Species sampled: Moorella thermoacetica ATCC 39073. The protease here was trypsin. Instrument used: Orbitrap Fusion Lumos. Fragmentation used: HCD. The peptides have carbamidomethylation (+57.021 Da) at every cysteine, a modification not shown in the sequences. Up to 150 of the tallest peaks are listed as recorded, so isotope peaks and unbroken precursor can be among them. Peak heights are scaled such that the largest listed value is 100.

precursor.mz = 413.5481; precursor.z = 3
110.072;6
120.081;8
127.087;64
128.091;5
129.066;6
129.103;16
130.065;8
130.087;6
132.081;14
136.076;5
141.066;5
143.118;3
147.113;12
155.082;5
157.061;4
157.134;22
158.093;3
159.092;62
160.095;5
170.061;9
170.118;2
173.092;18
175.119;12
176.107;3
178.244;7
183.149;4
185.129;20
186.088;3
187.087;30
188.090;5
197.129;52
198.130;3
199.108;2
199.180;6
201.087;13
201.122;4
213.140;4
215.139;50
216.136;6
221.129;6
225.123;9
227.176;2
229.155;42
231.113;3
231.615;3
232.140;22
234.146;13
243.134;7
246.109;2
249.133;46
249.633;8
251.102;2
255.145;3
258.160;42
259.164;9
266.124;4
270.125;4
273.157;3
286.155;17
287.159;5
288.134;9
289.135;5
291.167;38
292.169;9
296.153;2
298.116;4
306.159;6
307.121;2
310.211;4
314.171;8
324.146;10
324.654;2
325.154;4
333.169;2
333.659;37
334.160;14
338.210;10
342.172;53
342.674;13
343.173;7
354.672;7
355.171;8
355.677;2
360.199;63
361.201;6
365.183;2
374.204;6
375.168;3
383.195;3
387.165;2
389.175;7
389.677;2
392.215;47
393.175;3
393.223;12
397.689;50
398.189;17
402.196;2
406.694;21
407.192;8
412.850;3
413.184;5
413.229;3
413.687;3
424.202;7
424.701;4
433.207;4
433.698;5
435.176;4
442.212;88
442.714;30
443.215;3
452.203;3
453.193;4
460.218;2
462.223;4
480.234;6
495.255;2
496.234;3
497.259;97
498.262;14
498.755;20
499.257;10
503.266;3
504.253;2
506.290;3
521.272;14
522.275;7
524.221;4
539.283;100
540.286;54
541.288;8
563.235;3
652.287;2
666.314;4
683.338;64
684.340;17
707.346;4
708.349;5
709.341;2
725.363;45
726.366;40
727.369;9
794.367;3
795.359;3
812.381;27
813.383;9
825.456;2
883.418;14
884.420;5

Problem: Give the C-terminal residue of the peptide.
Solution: Arginine (R).

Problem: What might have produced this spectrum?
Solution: ELLAEWHQGR
Conf.: very strong
Not ruled out: none

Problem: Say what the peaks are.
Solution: 110.072 [imm(H)], 157.134 [internal-LA-CO], 158.093 [y1-NH3], 159.092 [imm(W)], 160.095 [imm(W) isotope], 173.092 [internal-AE-CO], 175.119 [y1], 185.129 [internal-LA], 186.088 [internal-QG], 199.180 [internal-LL-CO], 201.087 [internal-AE], 215.139 [a2], 225.123 [b2-H2O], 227.176 [internal-LL], 232.140 [y2], 243.134 [b2], 249.133 [y4^2+], 249.633 [y4^2+ isotope], 266.124 [internal-HQ], 296.153 [internal-WH-CO], 314.171 [internal-LAE], 324.146 [internal-WH], 333.659 [y5-NH3^2+], 334.160 [y5-NH3^2+ isotope], 338.210 [b3-H2O], 342.172 [y5^2+], 342.674 [y5^2+ isotope], 343.173 [y5^2+ 2nd isotope], 360.199 [y3], 361.201 [y3 isotope], 387.165 [internal-AEW], 397.689 [y6-H2O^2+], 398.189 [y6-H2O^2+ isotope], 406.694 [y6^2+], 407.192 [y6^2+ isotope], 433.207 [y7-H2O^2+], 433.698 [y7-NH3^2+], 442.212 [y7^2+], 442.714 [y7^2+ isotope], 443.215 [y7^2+ 2nd isotope], 452.203 [internal-WHQ], 480.234 [y4-NH3], 497.259 [y4], 498.262 [y4 isotope], 498.755 [y8^2+], 499.257 [y8^2+ isotope], 504.253 [b8^2+], 666.314 [y5-NH3], 683.338 [y5], 684.340 [y5 isotope], 794.367 [y6-H2O], 795.359 [y6-NH3], 812.381 [y6], 813.383 [y6 isotope], 883.418 [y7], 884.420 [y7 isotope]
Further peaks fit a co-eluting peptide: VWFTGSK, 2+, precursor 412.72. Ions: 147.113 [y1], 234.146 [y2], 286.155 [b2], 291.167 [y3], 392.215 [y4], 539.283 [y5], 725.363 [y6]